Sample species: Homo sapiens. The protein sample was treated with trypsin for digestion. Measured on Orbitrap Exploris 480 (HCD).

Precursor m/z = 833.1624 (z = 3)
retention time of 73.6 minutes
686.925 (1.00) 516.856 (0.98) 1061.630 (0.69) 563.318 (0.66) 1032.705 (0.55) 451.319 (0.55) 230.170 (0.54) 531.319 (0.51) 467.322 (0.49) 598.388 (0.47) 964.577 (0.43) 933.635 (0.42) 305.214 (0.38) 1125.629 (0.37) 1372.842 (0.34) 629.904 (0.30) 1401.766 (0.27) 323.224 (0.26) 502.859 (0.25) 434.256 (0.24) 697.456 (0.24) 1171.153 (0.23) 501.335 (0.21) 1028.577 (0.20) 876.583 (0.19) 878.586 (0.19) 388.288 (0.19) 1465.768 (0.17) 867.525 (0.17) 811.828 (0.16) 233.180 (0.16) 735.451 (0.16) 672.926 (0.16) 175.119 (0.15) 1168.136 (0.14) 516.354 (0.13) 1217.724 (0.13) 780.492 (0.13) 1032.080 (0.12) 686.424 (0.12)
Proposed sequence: (+304.21)-PVK(+304.21)VPENPPSM(+15.99)VFK(+304.21), moderate, 75%; alternatively (+304.21)-PVK(+304.21)VPENPP(+15.99)SMVFK(+304.21), very weak, 20%
Same sequence; the site is what is uncertain.
Measured neutral mass: 2496.465 Da
Peak assignments under the best match:
686.925 (1.00) [b7++] 516.856 (0.98) [b4++] 1061.630 (0.69) [y7-CH4SO] 563.318 (0.66) [y7++] 1032.705 (0.55) [b4] 451.319 (0.55) [y1] 230.170 (0.54) [unknown] 531.319 (0.51) [y7-CH4SO++] 467.322 (0.49) [b3++] 598.388 (0.47) [y2] 964.577 (0.43) [y6-CH4SO] 933.635 (0.42) [b3] 305.214 (0.38) [whole tag] 1125.629 (0.37) [y7] 1372.842 (0.34) [b7] 629.904 (0.30) [b6++] 1401.766 (0.27) [y10-CH4SO] 323.224 (0.26) [unknown] 502.859 (0.25) [unknown] 434.256 (0.24) [unknown] 697.456 (0.24) [y3] 1171.153 (0.23) [unknown] 501.335 (0.21) [b2] 1028.577 (0.20) [y6] 876.583 (0.19) [unknown] 878.586 (0.19) [unknown] 388.288 (0.19) [unknown] 1465.768 (0.17) [y10] 867.525 (0.17) [y5-CH4SO] 811.828 (0.16) [p-CH4SO+++] 233.180 (0.16) [unknown] 735.451 (0.16) [b8++] 672.926 (0.16) [unknown] 175.119 (0.15) [unknown] 1168.136 (0.14) [unknown] 516.354 (0.13) [unknown] 1217.724 (0.13) [unknown] 780.492 (0.13) [y4-CH4SO] 1032.080 (0.12) [unknown] 686.424 (0.12) [unknown]